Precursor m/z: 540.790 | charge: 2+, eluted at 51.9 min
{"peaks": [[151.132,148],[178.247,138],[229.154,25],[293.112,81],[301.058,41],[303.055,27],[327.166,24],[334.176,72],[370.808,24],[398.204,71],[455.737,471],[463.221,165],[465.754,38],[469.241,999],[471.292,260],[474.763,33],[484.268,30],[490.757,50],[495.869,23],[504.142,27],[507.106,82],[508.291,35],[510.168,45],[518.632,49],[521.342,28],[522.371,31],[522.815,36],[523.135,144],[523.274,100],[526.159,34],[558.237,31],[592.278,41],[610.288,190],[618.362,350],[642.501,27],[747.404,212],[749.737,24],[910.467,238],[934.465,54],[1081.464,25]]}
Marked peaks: y4 at 471.292; y5 +F at 618.362; y6 +E at 747.404; y7 +Y at 910.467; y7²⁺ at 455.737; b3 +GLY at 334.176; b4 +E at 463.221; b5 +F at 610.288; b8 +PLN at 934.465; b5-H2O at 592.278; internal YE at 293.112
Sequence: GLYEFPLNK 0.99
Formula: C52H77N11O14 | Matched intensity: 47% | Cleavages seen: 5 of 8 | Source protein: tRNA (adenine(58)-N(1))-methyltransferase non-catalytic subunit TRM6 (TRMT6, Q9UJA5) | Organism: Homo sapiens | Order not shown by the fragments: G1-L2, P6-N8

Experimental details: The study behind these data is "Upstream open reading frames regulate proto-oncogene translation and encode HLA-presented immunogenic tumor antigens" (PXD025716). The sample is from Homo sapiens. Recorded for this sample: material: CD34-enriched hematopoietic progenitor cells from mobilized blood; clinical group: benign (no hematological malignancy); extract: HLA class I peptides (W6/32 immunoaffinity); method: nano-LC-MS/MS, Orbitrap Fusion Lumos, CID, positive. The samples were not digested with a protease. The experiment used CID for fragmentation.